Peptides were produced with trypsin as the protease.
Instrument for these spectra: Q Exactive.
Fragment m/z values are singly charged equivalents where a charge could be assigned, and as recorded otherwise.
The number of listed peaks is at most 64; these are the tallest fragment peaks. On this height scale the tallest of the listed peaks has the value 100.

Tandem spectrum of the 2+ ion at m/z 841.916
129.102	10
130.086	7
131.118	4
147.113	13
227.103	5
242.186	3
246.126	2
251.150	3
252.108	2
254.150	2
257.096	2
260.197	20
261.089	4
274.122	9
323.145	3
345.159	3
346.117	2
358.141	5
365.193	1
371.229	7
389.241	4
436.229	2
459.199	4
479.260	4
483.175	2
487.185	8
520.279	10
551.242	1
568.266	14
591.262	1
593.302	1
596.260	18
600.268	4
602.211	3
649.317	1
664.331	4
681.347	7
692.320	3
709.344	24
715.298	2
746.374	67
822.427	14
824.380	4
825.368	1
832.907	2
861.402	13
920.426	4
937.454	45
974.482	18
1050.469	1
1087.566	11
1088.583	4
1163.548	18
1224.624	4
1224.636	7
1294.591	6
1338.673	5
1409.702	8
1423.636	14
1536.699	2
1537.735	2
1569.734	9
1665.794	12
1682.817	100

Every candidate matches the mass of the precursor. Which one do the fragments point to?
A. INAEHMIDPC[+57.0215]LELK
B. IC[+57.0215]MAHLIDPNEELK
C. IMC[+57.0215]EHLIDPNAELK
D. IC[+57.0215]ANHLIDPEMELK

D fits best. Per candidate, the matched b and y ions number 8 for A, 9 for B, 7 for C and 23 for D.

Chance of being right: 99%
Assigned peaks: parent = 1682.817; y6 = 746.374; b8 = 937.454; b6 = 709.344; y2 = 260.197; b10 = 1163.548; b5 = 596.260; y8 = 974.482; b7 = 822.427; a5 = 568.266; b12 = 1423.636; y1 = 147.113; y7 = 861.402; y9 = 1087.566; y4 = 520.279; y1-H2O = 129.102; y13 = 1569.734; b2 = 274.122; y12 = 1409.702; int(PEME) = 487.185; y1-NH3 = 130.086; y3-H2O = 371.229; a6 = 681.347; b11 = 1294.591; y11 = 1338.673; int(PEM) = 358.141; int(PE) = 227.103; int(PEMEL) = 600.268; int(HLID) = 479.260; b8-NH3 = 920.426; y3 = 389.241; y10 = 1224.624; int(EM) = 261.089; b4 = 459.199; b6-NH3 = 692.320; b3 = 345.159; int(ANH) = 323.145; int(HL) = 251.150; y2-H2O = 242.186; int(ANHL) = 436.229; int(NH) = 252.108; int(C[+57.0215]AN) = 346.117; a2 = 246.126; parent-H2O²⁺ = 832.907; int(C[+57.0215]ANH) = 483.175; int(NHL) = 365.193; y5 = 649.317